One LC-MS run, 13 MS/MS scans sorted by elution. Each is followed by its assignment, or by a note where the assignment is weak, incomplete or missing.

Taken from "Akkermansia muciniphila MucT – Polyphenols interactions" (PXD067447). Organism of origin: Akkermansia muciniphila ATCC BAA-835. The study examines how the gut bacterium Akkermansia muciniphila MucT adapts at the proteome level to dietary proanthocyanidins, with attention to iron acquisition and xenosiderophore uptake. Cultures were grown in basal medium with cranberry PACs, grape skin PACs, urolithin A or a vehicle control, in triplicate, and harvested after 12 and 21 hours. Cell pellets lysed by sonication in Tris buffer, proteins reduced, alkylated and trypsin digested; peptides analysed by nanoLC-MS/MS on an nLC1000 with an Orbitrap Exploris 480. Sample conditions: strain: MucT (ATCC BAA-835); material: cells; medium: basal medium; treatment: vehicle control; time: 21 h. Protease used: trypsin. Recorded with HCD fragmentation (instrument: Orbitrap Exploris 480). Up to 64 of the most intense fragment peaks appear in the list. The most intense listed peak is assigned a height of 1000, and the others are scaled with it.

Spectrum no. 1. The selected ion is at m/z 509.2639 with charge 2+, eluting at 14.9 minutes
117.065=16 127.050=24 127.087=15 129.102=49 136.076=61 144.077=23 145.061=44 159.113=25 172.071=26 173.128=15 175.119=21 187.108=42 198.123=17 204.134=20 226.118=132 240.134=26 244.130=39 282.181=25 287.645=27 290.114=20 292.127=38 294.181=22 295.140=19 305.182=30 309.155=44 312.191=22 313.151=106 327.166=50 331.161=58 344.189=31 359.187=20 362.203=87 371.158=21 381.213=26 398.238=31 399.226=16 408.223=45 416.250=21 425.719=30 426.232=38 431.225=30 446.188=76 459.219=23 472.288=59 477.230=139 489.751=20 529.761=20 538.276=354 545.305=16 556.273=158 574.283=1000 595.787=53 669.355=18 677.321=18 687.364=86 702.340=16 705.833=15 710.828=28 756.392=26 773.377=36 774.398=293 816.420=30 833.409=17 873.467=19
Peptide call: GSVSLPN[Deamidated]GTGK
Reliability: very strong
Protein's organism: Akkermansia muciniphila; Residues the ladder does not order: G1-S2, G10-K11
Assignments: 117.065 is a2; 127.050 is b2-H2O; 129.102 is y1-H2O; 145.061 is b2; 187.108 is y2-NH3; 204.134 is y2; 226.118 is b3-H2O; 244.130 is b3; 287.645 is y6++; 305.182 is y3; 313.151 is b4-H2O; 331.161 is b4; 344.189 is y7++; 362.203 is y4; 371.158 is int PN[Deamidated]GT; 426.232 is b5-H2O; 459.219 is y5-H2O; 477.230 is y5; 556.273 is y6-H2O; 574.283 is y6; 669.355 is y7-H2O; 687.364 is y7; 756.392 is y8-H2O; 774.398 is y8; 873.467 is y9

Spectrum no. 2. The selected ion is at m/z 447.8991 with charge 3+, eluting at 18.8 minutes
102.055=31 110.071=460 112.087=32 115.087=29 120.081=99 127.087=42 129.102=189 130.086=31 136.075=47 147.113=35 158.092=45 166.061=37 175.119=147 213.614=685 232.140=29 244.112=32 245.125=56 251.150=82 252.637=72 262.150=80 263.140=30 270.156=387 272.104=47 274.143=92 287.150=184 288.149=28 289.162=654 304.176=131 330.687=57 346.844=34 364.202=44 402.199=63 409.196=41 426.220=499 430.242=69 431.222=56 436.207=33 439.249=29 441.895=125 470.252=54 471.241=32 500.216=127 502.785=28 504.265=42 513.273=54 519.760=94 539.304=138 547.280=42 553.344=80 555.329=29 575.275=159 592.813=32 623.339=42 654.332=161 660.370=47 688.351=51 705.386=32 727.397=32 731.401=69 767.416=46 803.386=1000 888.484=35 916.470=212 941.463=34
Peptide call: FRPC[Propionamide]IDLHGGR
Reliability: strong
Protein's organism: Akkermansia muciniphila; Residues the ladder does not order: F1-R2
Assignments: 110.071 is H immonium; 112.087 is R-NH3 immonium; 120.081 is F immonium; 158.092 is y1-NH3; 175.119 is y1; 213.614 is y4++; 232.140 is y2; 244.112 is int PC[Propionamide]-CO; 251.150 is int LH; 270.156 is y5++; 272.104 is int PC[Propionamide]; 287.150 is b2-NH3; 289.162 is y3; 304.176 is b2; 346.844 is y9+++; 402.199 is b6++; 409.196 is y4-NH3; 426.220 is y4; 441.895 is precursor-H2O+++; 500.216 is int PC[Propionamide]ID; 519.760 is y9++; 539.304 is y5; 547.280 is a4; 575.275 is b4; 654.332 is y6; 767.416 is y7; 803.386 is b6; 916.470 is b7; 941.463 is y8

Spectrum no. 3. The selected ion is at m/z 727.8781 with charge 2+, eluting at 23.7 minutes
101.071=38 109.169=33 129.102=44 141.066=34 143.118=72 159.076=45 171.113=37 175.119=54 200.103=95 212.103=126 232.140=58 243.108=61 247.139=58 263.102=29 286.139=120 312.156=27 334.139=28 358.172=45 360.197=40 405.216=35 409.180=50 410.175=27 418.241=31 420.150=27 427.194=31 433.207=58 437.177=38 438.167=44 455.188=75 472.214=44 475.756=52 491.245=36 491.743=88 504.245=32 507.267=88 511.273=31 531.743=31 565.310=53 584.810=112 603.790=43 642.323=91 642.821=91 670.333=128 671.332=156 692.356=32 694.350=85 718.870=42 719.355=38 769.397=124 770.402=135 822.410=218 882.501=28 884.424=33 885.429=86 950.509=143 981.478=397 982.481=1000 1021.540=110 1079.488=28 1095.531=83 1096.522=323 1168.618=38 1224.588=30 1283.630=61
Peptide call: AVDFAKQEFSGVR picked at isotope +1
Reliability: very strong
Protein's organism: Akkermansia muciniphila; Residues the ladder does not order: A1-V2, S10-V12
Assignments: 101.071 is Q immonium; 143.118 is a2; 171.113 is b2; 175.119 is y1; 286.139 is b3; 334.139 is int DFA; 405.216 is a4; 418.241 is y4; 433.207 is b4; 475.756 is y8++; 504.245 is b5; 511.273 is y9++; 565.310 is y5; 584.810 is y10++; 642.323 is y11++; 642.821 is y11++ 13C; 694.350 is y6; 718.870 is precursor-NH3++; 822.410 is y7; 950.509 is y8; 1021.540 is y9; 1168.618 is y10; 1283.630 is y11

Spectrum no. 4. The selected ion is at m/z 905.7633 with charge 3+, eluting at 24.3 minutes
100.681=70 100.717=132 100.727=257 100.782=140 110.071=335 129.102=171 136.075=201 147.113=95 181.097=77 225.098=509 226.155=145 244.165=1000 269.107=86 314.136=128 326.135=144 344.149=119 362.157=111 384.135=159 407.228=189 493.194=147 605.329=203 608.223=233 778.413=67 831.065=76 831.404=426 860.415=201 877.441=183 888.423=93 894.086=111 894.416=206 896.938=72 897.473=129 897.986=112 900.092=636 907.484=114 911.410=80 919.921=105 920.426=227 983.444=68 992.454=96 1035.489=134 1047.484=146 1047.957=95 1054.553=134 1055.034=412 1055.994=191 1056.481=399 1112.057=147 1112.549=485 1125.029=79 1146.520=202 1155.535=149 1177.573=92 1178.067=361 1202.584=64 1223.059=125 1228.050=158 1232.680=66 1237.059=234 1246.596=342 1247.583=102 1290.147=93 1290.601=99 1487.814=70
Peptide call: HSHMN[Deamidated]GFVFNGQRPLDGSQPTYPK
Reliability: moderate
Next best: HSHMNGFVFN[Deamidated]GQRPLDGSQPTYPK, very weak
Same sequence; the site is what is uncertain.
Protein's organism: Akkermansia muciniphila
Assignments (first sequence): 110.071 is H immonium; 129.102 is y1-H2O; 136.075 is Y immonium; 147.113 is y1; 225.098 is b2; 226.155 is y2-H2O; 244.165 is y2; 269.107 is int HM; 344.149 is b3-H2O; 362.157 is b3; 384.135 is int HMN[Deamidated]; 407.228 is y3; 493.194 is b4; 605.329 is y5; 608.223 is b5; 831.065 is y22+++; 860.415 is y8-NH3; 877.441 is y8; 900.092 is precursor-NH3+++; 911.410 is b16-NH3++; 919.921 is b16++; 920.426 is b16++ 13C; 983.444 is b18-NH3++; 1146.520 is b21-NH3++; 1177.573 is y21++; 1228.050 is b22-NH3++

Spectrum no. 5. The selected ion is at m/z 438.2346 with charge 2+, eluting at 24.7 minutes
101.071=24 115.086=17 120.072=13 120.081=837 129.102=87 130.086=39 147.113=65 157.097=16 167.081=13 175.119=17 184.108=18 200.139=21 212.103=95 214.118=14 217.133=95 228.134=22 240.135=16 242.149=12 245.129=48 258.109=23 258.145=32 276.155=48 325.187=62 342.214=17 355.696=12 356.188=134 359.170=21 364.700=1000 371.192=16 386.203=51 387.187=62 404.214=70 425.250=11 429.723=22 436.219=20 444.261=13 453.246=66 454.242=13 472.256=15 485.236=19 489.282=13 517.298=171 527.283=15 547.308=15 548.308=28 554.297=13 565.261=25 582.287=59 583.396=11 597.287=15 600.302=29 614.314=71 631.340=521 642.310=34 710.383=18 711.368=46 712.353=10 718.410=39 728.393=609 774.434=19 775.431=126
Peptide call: FPNLQEK
Reliability: very strong
Protein's organism: Akkermansia muciniphila; Residues the ladder does not order: none
Assignments: 101.071 is Q immonium; 120.081 is F immonium; 129.102 is y1-H2O; 130.086 is y1-NH3; 147.113 is y1; 184.108 is int PN-CO; 200.139 is int NL-CO; 212.103 is int PN; 217.133 is a2; 228.134 is int NL; 242.149 is int LQ; 245.129 is b2; 258.109 is int QE; 258.145 is y2-H2O; 276.155 is y2; 325.187 is int PNL; 355.696 is y6-H2O++; 356.188 is y6-NH3++; 359.170 is b3; 364.700 is y6++; 371.192 is int LQE; 386.203 is y3-H2O; 387.187 is y3-NH3; 404.214 is y3; 429.723 is precursor-NH3++; 444.261 is a4; 453.246 is int PNLQ; 454.242 is b4-H2O; 472.256 is b4; 485.236 is int NLQE; 517.298 is y4; 582.287 is int PNLQE; 614.314 is y5-NH3; 631.340 is y5; 710.383 is y6-H2O; 711.368 is y6-NH3; 728.393 is y6

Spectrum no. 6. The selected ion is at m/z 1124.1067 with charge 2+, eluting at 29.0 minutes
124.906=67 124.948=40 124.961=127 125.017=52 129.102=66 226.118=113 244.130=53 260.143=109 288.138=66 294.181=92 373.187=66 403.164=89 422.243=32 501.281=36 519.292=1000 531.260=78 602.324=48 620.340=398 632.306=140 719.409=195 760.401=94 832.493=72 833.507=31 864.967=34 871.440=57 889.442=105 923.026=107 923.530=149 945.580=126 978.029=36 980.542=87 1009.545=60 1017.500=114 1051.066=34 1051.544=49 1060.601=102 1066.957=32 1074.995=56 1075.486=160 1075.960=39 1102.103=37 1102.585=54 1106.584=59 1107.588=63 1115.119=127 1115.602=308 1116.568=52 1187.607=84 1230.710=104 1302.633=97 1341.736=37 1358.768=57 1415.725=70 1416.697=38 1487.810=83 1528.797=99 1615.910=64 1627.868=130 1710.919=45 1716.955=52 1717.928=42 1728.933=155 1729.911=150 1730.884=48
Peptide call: C[Propionamide]IDKTKEQGIDLIVTPQFK
Reliability: moderate
Assignments: 129.102 is y1-H2O; 226.118 is int PQ; 244.130 is int DK; 260.143 is a2; 288.138 is b2; 294.181 is y2; 373.187 is int PQF; 403.164 is b3; 422.243 is y3; 501.281 is y4-H2O; 519.292 is y4; 531.260 is b4; 602.324 is y5-H2O; 620.340 is y5; 632.306 is b5; 719.409 is y6; 760.401 is b6; 832.493 is y7; 864.967 is b15++; 871.440 is b7-H2O; 889.442 is b7; 923.026 is y16++; 923.530 is y16++ 13C; 945.580 is y8; 980.542 is y17++; 1017.500 is b8; 1060.601 is y9; 1115.602 is precursor-NH3++; 1187.607 is b10; 1230.710 is y11; 1302.633 is b11; 1341.736 is y12-NH3; 1358.768 is y12; 1415.725 is b12; 1487.810 is y13; 1528.797 is b13; 1615.910 is y14; 1627.868 is b14; 1710.919 is b15-H2O; 1716.955 is y15; 1728.933 is b15

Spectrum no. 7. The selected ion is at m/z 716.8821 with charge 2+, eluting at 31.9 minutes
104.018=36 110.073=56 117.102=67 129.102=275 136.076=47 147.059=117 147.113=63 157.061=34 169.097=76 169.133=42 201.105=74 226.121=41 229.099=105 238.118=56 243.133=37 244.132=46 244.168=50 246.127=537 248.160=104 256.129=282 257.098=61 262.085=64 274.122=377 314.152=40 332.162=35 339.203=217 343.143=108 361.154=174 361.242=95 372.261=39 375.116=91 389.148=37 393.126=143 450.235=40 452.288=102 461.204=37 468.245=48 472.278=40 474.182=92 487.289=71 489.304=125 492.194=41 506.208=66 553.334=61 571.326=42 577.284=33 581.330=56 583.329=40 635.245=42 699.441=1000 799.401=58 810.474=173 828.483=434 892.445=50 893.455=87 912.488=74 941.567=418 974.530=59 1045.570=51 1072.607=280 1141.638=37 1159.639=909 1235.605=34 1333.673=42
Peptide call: VC[Propionamide]SMLEPLQITK
Reliability: moderate
Assignments: 129.102 is y1-H2O; 147.113 is y1; 243.133 is int LE; 246.127 is a2; 248.160 is y2; 262.085 is int C[Propionamide]S; 274.122 is b2; 314.152 is int SML-H2O; 332.162 is int SML; 339.203 is int PLQ; 343.143 is b3-H2O; 361.154 is b3; 361.242 is y3; 375.116 is int C[Propionamide]SM-H2O; 393.126 is int C[Propionamide]SM; 452.288 is int PLQI; 461.204 is int SMLE; 468.245 is int EPLQ; 472.278 is y4-NH3; 474.182 is b4-H2O; 489.304 is y4; 492.194 is b4; 506.208 is int C[Propionamide]SML; 553.334 is int PLQIT; 699.441 is y6; 810.474 is y7-H2O; 828.483 is y7; 941.567 is y8; 1072.607 is y9; 1141.638 is y10-H2O; 1159.639 is y10

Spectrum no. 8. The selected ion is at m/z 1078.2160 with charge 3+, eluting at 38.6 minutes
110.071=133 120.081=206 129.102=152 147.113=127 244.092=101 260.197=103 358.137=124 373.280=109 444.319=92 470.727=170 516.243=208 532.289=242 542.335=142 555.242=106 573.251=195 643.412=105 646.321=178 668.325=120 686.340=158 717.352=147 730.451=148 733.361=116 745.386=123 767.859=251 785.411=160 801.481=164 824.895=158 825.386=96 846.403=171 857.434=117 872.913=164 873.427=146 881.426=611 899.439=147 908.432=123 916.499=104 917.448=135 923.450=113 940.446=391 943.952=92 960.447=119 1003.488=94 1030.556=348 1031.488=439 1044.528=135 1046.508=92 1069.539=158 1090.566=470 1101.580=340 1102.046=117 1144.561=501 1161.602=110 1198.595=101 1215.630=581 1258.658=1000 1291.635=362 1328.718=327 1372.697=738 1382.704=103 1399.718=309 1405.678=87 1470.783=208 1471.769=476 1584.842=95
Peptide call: RASETTAENALFNENLAALNANDASGAAALIK picked at isotope +1
Reliability: very strong
Protein's organism: Akkermansia muciniphila; Residues the ladder does not order: R1-T6, G26-A28
Assignments: 120.081 is F immonium; 129.102 is y1-H2O; 147.113 is y1; 244.092 is int EN; 260.197 is y2; 358.137 is int NEN; 373.280 is y3; 444.319 is y4; 516.243 is b10++; 643.412 is y7; 646.321 is b6; 717.352 is b7; 730.451 is y8; 767.859 is b14++; 801.481 is y9; 824.895 is b15++; 846.403 is b8; 872.913 is b16-NH3++; 881.426 is b16++; 908.432 is b17-NH3++; 916.499 is y10; 943.952 is b18-NH3++; 960.447 is b9; 1003.488 is a10; 1030.556 is y11; 1031.488 is b10; 1044.528 is y21++; 1101.580 is y12; 1144.561 is b11; 1198.595 is y13-NH3; 1215.630 is y13; 1291.635 is b12; 1328.718 is y14; 1382.704 is y15-NH3; 1405.678 is b13; 1470.783 is y16

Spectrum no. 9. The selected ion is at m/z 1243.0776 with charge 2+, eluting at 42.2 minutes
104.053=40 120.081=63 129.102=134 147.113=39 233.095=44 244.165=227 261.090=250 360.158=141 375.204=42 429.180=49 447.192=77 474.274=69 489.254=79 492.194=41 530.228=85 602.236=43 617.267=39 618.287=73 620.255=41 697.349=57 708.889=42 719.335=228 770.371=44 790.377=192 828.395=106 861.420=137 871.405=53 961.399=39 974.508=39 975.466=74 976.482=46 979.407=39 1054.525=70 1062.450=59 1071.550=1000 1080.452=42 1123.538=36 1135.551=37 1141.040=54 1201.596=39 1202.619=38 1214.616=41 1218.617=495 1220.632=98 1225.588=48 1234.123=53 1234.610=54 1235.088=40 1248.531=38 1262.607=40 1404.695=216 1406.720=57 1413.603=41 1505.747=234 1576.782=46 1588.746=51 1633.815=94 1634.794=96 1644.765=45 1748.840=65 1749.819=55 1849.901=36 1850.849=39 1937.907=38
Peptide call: MEVSTSTDGATWFPLAATENMPK picked at isotope +1
Reliability: very strong
Protein's organism: Akkermansia muciniphila; Residues the ladder does not order: M1-E2, T5-S6
Assignments: 104.053 is M immonium; 120.081 is F immonium; 129.102 is y1-H2O; 147.113 is y1; 233.095 is a2; 244.165 is y2; 261.090 is b2; 360.158 is b3; 375.204 is y3; 429.180 is b4-H2O; 447.192 is b4; 489.254 is y4; 530.228 is b5-H2O; 617.267 is b6-H2O; 618.287 is y5; 719.335 is y6; 790.377 is y7; 861.420 is y8; 961.399 is b10-H2O; 974.508 is y9; 979.407 is b10; 1054.525 is y10-NH3; 1062.450 is b11-H2O; 1071.550 is y10; 1080.452 is b11; 1201.596 is y11-NH3; 1218.617 is y11; 1248.531 is b12-H2O; 1404.695 is y12; 1413.603 is b13; 1505.747 is y13; 1576.782 is y14; 1633.815 is y15; 1748.840 is y16; 1849.901 is y17

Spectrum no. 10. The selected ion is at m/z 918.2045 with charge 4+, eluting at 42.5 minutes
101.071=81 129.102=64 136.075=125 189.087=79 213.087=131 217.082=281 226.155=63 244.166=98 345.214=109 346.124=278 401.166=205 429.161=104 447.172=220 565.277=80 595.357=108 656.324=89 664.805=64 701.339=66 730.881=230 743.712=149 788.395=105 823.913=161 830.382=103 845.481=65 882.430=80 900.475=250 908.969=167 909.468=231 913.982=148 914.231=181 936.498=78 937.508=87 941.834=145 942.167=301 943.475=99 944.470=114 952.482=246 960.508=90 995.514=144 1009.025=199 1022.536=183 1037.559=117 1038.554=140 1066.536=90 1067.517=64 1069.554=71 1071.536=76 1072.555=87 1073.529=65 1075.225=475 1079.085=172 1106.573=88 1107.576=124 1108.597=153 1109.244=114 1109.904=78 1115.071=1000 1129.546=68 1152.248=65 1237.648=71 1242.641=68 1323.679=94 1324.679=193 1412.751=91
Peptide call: TDETPSTDPKQQIPDLSGLADFQFGPAWARPGAR
Reliability: strong
Protein's organism: Akkermansia muciniphila; Residues the ladder does not order: T1-D2, P5-D8, K10-Q12, G18-L19, F22-F24, G25-R34
Assignments: 101.071 is Q immonium; 189.087 is a2; 213.087 is int DP; 217.082 is b2; 226.155 is int PK; 346.124 is b3; 401.166 is int PSTD; 429.161 is b4-H2O; 447.172 is b4; 595.357 is int PKQQI; 664.805 is b12++; 730.881 is y13++; 743.712 is y21+++; 788.395 is y14++; 823.913 is y15++; 908.969 is y17++; 909.468 is y25+++; 941.834 is y26+++; 942.167 is y26+++ 13C; 943.475 is y18-H2O++; 952.482 is y18++; 1009.025 is y19++; 1038.554 is y10; 1066.536 is y20++; 1075.225 is y30+++; 1115.071 is y21++

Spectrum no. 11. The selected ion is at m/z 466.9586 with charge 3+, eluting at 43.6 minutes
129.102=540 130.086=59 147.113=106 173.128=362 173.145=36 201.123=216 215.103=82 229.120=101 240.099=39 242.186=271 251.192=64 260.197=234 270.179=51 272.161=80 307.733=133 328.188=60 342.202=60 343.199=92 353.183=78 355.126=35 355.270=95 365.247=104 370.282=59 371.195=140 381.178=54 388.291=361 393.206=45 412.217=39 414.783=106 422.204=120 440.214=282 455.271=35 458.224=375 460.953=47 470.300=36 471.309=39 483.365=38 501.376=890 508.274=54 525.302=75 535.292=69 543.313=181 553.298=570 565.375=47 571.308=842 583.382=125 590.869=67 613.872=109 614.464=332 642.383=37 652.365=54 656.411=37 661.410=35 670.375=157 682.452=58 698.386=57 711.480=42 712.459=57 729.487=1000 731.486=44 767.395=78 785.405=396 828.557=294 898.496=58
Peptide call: SIT[Dehydrated]SSIVDILKLK
Reliability: weak
Next best: SITS[Dehydrated]SIVDILKLK, very weak; SITSS[Dehydrated]IVDILKLK, very weak
Same sequence; the site is what is uncertain.
Protein's organism: Akkermansia muciniphila
Assignments (first sequence): 129.102 is y1-H2O; 130.086 is y1-NH3; 147.113 is y1; 173.128 is a2; 201.123 is b2; 215.103 is int VD; 229.120 is int DI; 242.186 is y2-H2O; 251.192 is y4++; 260.197 is y2; 307.733 is y5++; 328.188 is int IVD; 342.202 is int DIL; 343.199 is a4; 353.183 is b4-H2O; 355.270 is int ILK; 365.247 is y6++; 370.282 is y3-H2O; 371.195 is b4; 388.291 is y3; 414.783 is y7++; 440.214 is b5-H2O; 458.224 is b5; 460.953 is precursor-H2O+++; 470.300 is int DILK; 483.365 is y4-H2O; 501.376 is y4; 543.313 is a6; 553.298 is b6-H2O; 571.308 is b6; 590.869 is y11-H2O++; 614.464 is y5; 642.383 is a7; 652.365 is b7-H2O; 656.411 is y12++; 670.375 is b7; 711.480 is y6-H2O; 712.459 is y6-NH3; 729.487 is y6; 767.395 is b8-H2O; 785.405 is b8; 828.557 is y7; 898.496 is b9

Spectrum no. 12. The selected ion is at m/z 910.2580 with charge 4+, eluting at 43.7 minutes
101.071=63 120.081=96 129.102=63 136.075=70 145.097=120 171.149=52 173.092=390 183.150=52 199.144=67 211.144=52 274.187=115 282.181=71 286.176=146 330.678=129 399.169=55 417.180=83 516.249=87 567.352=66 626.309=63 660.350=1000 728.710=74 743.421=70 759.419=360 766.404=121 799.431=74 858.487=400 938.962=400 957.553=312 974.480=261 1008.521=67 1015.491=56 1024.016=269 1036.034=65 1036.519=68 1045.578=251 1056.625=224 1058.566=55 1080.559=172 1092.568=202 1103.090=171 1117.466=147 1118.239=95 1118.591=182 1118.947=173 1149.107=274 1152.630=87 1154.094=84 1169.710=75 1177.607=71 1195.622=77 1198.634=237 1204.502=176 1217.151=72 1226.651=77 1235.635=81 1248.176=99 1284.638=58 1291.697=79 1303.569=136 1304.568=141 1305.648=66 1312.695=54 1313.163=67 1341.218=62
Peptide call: TALPLAPNIHPTC[Propionamide]DLGQVKDAELIVVVVPSVAMR
Reliability: very weak
Assignments: 101.071 is Q immonium; 145.097 is a2; 173.092 is b2; 282.181 is int ALP; 286.176 is b3; 330.678 is y6++; 567.352 is b6; 660.350 is y6; 759.419 is y7; 858.487 is y8; 957.553 is y9; 1056.625 is y10; 1169.710 is y11; 1248.176 is y23-H2O++; 1291.697 is b24++; 1341.218 is b25++

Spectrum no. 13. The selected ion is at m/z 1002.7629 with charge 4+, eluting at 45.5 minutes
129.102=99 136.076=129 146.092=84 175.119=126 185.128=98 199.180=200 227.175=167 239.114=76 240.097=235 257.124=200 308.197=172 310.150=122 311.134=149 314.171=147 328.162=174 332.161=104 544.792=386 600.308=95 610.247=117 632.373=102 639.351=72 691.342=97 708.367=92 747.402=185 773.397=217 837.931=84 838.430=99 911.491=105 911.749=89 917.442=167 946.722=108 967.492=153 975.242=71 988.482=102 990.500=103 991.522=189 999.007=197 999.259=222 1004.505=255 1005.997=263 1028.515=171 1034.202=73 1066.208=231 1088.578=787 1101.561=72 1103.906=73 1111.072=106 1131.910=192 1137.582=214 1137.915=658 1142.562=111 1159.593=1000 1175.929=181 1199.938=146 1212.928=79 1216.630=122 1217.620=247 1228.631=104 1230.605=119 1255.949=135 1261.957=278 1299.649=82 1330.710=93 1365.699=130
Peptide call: QQAPS[Dehydrated]TIGYADGKYVLP[Oxidation]PLPYAYDALEPMLDEKTVR
Reliability: very weak
Assignments: 136.076 is Y immonium; 175.119 is y1; 239.114 is b2-H2O; 240.097 is b2-NH3; 257.124 is b2; 308.197 is int PLP; 310.150 is b3-H2O; 311.134 is b3-NH3; 314.171 is int ALE; 328.162 is b3; 332.161 is int PYA; 544.792 is y9++; 600.308 is y10-H2O++; 610.247 is int PYAYD; 632.373 is y5; 691.342 is b7-NH3; 708.367 is b7; 747.402 is y6; 837.931 is b16++; 838.430 is b16++ 13C; 991.522 is y8; 1005.997 is y17++; 1088.578 is y9; 1111.072 is y19++; 1217.620 is y10; 1330.710 is y11